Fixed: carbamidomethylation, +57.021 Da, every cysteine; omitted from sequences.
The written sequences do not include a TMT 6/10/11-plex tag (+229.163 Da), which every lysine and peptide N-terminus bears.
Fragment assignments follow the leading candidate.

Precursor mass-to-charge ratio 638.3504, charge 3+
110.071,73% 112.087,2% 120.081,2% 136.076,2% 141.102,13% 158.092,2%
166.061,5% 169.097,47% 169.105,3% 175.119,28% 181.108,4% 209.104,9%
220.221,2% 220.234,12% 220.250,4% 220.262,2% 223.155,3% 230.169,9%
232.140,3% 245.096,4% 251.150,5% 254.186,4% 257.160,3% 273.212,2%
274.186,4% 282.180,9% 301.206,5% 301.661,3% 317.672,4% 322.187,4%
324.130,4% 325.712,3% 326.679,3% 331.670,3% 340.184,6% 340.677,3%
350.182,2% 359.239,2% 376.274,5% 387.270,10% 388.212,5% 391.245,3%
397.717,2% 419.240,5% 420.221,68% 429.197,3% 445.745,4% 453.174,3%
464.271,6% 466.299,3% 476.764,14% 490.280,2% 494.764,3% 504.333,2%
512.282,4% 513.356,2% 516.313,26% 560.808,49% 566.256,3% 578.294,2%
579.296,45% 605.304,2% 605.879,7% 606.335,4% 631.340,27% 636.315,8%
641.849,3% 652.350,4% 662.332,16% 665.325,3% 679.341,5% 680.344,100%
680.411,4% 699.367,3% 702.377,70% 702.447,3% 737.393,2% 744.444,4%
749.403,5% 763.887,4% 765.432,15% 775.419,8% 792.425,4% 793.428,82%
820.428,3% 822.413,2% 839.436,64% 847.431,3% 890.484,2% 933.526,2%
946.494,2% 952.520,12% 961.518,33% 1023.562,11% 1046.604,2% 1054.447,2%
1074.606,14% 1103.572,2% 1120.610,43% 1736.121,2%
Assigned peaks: 175.119 (y1 +R); 274.186 (y2 +V); 387.270 (y3 +L); 516.313 (y4 +E); 631.340 (y5 +D); 702.377 (y6 +A); 839.436 (y7 +H); 420.221 (y7++); 952.520 (y8 +I); 476.764 (y8++); 1023.562 (y9 +A); 512.282 (y9++); 1120.610 (y10 +P); 560.808 (y10++); 301.206 (b1 +A); 464.271 (b2 +Y); 579.296 (b3 +D); 680.344 (b4 +T); 793.428 (b5 +I); 890.484 (b6 +P); 961.518 (b7 +A); 1074.606 (b8 +I); 606.335 (b9++ +H); 641.849 (b10++ +A); 699.367 (b11++ +D); 763.887 (b12++ +E); 820.428 (b13++ +L); 158.092 (y1-NH3); 257.160 (y2-NH3); 822.413 (y7-NH3); 662.332 (b4-H2O); 775.419 (b5-H2O); 273.212 (a1); 652.350 (a4); 765.432 (a5); 933.526 (a7); 1046.604 (a8); 141.102 (int. PA-CO); 169.097 (int. PA); 181.108 (int. HA-CO); 209.104 (int. HA); 223.155 (int. IH-CO); 251.150 (int. IH); 282.180 (int. IPA); 322.187 (int. AIH); 324.130 (int. HAD); 419.240 (int. PAIH); 429.197 (int. ADEL); 453.174 (int. HADE); 490.280 (int. PAIHA); 605.304 (int. PAIHAD); 110.071 (Imm-H); 112.087 (Imm-R-NH3); 136.076 (Imm-Y); 230.169 (tag ion)
Best match: AYDTIPAIHADELVR
Posterior probability: 0.99
Modified residues: only the fixed ones
Mass error: +1.9 ppm
Bonds covered: 14 of 14
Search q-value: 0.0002

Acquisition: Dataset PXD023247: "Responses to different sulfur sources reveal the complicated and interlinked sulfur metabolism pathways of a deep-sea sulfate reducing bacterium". Organism(s): Oceanidesulfovibrio marinus. Cleaved with trypsin. Which instrument and fragmentation? Q Exactive Plus and HCD.